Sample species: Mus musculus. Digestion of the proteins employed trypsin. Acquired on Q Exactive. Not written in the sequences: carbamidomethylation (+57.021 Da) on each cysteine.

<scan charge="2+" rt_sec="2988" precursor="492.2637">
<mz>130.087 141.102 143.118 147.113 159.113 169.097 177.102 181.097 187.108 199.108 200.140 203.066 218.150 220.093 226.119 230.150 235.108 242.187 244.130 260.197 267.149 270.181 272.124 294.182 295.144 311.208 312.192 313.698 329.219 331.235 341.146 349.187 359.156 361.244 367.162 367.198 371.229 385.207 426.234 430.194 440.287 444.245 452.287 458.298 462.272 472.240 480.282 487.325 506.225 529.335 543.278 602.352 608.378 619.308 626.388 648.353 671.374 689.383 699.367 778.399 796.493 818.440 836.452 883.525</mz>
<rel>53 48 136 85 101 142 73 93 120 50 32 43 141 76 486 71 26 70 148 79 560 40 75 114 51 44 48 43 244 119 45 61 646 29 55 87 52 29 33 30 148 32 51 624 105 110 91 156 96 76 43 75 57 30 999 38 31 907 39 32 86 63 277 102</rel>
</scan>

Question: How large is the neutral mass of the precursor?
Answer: 982.513 Da, which is the difference m/z − 1.00728 multiplied by 2.

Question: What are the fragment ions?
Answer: 130.09 (y1-17); 147.11 (y1); 200.14 (y2-18); 218.15 (y2); 267.15 (a2); 295.14 (b2); 331.24 (y3); 341.15 (internal SDK[Formyl]-18); 359.16 (internal SDK[Formyl]); 385.21 (internal DK[Formyl]I); 472.24 (internal SDK[Formyl]I); 487.33 (y4); 506.23 (internal FSDK[Formyl]); 602.35 (y5); 671.37 (y6-18); 689.38 (y6); 818.44 (y7-18); 836.45 (y7)

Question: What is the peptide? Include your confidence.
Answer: FFSDK[Formyl]IAK - 0.90

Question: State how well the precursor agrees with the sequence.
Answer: The deviation from the calculated m/z of 492.2635 is +0.5 ppm.

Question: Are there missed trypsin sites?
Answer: No, none.